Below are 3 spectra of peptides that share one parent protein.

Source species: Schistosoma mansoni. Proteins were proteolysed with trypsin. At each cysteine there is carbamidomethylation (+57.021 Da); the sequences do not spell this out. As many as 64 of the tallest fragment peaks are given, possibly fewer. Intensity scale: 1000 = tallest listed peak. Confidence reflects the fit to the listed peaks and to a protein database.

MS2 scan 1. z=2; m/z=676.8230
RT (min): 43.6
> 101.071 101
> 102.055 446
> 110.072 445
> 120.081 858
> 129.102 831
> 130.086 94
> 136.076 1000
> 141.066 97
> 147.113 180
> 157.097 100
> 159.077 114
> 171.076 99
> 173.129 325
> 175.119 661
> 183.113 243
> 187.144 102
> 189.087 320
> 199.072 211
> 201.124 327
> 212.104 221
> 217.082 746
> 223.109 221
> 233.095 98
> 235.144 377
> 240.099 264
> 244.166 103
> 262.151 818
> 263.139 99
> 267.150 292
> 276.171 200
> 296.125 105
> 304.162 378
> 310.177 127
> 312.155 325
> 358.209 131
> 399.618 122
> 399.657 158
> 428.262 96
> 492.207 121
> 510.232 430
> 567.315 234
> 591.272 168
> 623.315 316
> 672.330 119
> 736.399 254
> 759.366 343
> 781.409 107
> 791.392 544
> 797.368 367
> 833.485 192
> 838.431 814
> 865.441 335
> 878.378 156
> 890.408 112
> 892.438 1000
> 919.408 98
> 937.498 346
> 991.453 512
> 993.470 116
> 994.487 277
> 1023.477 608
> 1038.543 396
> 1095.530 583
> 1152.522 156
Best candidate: LSEMTLSVDDSR
Estimated confidence: almost certain, 99%
Peak assignments:
| m/z | ion |
|---|---|
| 102.055 | imm E |
| 173.129 | a2 |
| 175.119 | y1 |
| 183.113 | b2-H2O |
| 201.124 | b2 |
| 262.151 | y2 |
| 312.155 | b3-H2O |
| 492.207 | y4 |
| 591.272 | y5 |
| 791.392 | y7 |
| 892.438 | y8 |
| 1023.477 | y9 |
| 1152.522 | y10 |
Probable second peptide in the scan: SEVTVGVDGSLYK, 2+, precursor 677.35. Ions: y1 147.113, b2 217.082, y2 310.177, y5 567.315, y7 781.409, y8 838.431, y9 937.498, y10 1038.543

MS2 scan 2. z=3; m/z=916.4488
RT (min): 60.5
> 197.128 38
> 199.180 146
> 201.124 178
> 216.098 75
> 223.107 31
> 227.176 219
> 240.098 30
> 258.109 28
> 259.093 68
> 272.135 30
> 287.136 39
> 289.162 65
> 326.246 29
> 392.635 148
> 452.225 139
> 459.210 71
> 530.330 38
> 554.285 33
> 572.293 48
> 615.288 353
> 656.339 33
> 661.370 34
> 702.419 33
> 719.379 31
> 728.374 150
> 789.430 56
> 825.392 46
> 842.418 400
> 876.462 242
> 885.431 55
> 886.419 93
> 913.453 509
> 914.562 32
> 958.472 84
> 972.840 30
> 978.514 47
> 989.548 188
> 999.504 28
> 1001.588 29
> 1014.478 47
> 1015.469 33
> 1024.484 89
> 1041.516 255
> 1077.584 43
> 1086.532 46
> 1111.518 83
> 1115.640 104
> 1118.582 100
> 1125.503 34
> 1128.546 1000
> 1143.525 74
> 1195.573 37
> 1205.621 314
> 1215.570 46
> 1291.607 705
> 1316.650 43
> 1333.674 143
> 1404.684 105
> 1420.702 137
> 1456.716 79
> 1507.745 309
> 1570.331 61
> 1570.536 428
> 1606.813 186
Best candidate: SIEELKEEQEQLYSQANLYYNR
Estimated confidence: almost certain, 99%
Peak assignments:
| m/z | ion |
|---|---|
| 201.124 | b2 |
| 216.098 | int SQ |
| 240.098 | int EQ-H2O |
| 258.109 | int EQ |
| 259.093 | int EE |
| 272.135 | y2-NH3 |
| 287.136 | int SQA |
| 289.162 | y2 |
| 452.225 | y3 |
| 459.210 | b4 |
| 554.285 | b5-H2O |
| 572.293 | b5 |
| 615.288 | y4 |
| 728.374 | y5 |
| 825.392 | y6-NH3 |
| 842.418 | y6 |
| 886.419 | y14-H2O²⁺ |
| 913.453 | y7 |
| 958.472 | b8 |
| 1015.469 | y16-H2O²⁺ |
| 1041.516 | y8 |
| 1086.532 | b9 |
| 1111.518 | y9-NH3 |
| 1128.546 | y9 |
| 1215.570 | b10 |
| 1291.607 | y10 |
| 1404.684 | y11 |
| 1456.716 | b12 |

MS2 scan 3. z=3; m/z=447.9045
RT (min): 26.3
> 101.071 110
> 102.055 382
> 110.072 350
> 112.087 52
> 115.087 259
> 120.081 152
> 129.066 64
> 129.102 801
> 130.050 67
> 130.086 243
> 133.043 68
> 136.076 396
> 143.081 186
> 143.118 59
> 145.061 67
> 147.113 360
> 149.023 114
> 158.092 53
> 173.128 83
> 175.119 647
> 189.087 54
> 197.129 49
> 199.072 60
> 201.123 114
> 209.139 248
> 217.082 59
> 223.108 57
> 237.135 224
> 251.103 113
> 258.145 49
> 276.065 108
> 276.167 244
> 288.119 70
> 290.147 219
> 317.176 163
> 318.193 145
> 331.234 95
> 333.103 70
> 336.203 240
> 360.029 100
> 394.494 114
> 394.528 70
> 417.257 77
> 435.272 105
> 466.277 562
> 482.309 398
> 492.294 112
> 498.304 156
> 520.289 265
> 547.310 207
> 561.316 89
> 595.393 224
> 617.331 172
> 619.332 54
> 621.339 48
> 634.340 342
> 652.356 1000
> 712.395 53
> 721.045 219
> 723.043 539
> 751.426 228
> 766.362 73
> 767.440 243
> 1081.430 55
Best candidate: HVVVGSESSEALK
Estimated confidence: almost certain, 99%
Peak assignments:
| m/z | ion |
|---|---|
| 102.055 | imm E |
| 110.072 | imm H |
| 129.102 | y1-H2O |
| 130.086 | y1-NH3 |
| 147.113 | y1 |
| 209.139 | a2 |
| 237.135 | b2 |
| 288.119 | int SEA |
| 318.193 | b3-H2O |
| 331.234 | y3 |
| 336.203 | b3 |
| 417.257 | b4-H2O |
| 435.272 | b4 |
| 492.294 | b5 |
| 547.310 | y5 |
| 561.316 | b6-H2O |
| 634.340 | y6 |

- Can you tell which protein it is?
  Transport and Golgi organization protein 1 (A0A3Q0KDP6).

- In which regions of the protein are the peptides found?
  LSEMTLSVDDSR (888-899), SIEELKEEQEQLYSQANLYYNR (969-990), HVVVGSESSEALK (1192-1204).

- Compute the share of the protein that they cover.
  covered=47; length=1424 residues; coverage=3%